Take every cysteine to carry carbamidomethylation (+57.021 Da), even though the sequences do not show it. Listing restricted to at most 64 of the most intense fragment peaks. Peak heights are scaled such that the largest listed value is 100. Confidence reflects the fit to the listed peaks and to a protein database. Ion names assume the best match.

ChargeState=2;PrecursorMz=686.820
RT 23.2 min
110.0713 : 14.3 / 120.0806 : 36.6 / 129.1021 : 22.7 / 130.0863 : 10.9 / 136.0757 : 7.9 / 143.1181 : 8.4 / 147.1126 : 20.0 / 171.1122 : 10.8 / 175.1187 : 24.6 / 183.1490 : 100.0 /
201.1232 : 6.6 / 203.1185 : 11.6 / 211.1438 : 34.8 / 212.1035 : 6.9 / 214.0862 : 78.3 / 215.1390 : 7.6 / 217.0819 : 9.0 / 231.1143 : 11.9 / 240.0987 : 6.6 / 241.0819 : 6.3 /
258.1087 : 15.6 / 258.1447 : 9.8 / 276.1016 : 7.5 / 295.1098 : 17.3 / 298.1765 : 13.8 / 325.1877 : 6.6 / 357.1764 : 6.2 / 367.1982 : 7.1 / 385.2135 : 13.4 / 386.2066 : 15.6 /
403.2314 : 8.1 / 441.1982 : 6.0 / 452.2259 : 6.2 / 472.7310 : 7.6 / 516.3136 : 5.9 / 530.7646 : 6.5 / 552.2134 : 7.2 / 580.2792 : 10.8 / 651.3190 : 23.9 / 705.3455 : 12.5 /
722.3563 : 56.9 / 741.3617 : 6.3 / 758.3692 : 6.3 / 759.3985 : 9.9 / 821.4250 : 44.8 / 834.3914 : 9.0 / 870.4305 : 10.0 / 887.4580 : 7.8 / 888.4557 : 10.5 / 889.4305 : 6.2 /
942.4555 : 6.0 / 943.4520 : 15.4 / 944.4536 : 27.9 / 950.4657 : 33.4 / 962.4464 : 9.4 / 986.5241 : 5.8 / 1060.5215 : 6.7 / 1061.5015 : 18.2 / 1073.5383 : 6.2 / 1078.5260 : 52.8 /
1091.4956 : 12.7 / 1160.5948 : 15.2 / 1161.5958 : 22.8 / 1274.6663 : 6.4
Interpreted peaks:
- 120.0806: immonium F
- 136.0757: immonium Y
- 175.1187: y1
- 231.1143: b2-CH4SO
- 295.1098: b2
- 357.1764: internal-QEV
- 452.2259: y3
- 530.7646: y9-H2O(2+)
- 552.2134: b4
- 580.2792: y4
- 651.3190: y5
- 722.3563: y6
- 821.4250: y7
- 950.4657: y8
- 1060.5215: y9-H2O
- 1061.5015: y9-NH3
- 1078.5260: y9
Match: FM[Oxidation]QEVAAQNYR 99%
Modified residues: oxidation on M2
Elemental formula: C59H89N17O19S
Calculated monoisotopic mass: 1371.6241 Da
Bonds covered: 8 of 10
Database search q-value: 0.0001
Source protein: WD repeat-containing protein 81 (WDR81, Q562E7)
Residues: 138-148
Measured neutral mass: 1371.625 Da
Order not fixed by the main ion series: F1-M2, N9-Y10

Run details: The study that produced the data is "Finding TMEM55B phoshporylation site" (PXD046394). Taxonomy: Homo sapiens. Sample details: strain: U2OS; material: cells; genotype: TMEM55B wild type-GFP expression (adenovirus); extract: GFP pull-down, gel band, chymotrypsin digest. Acquisition details: instrument Orbitrap Fusion Lumos, fragmentation HCD.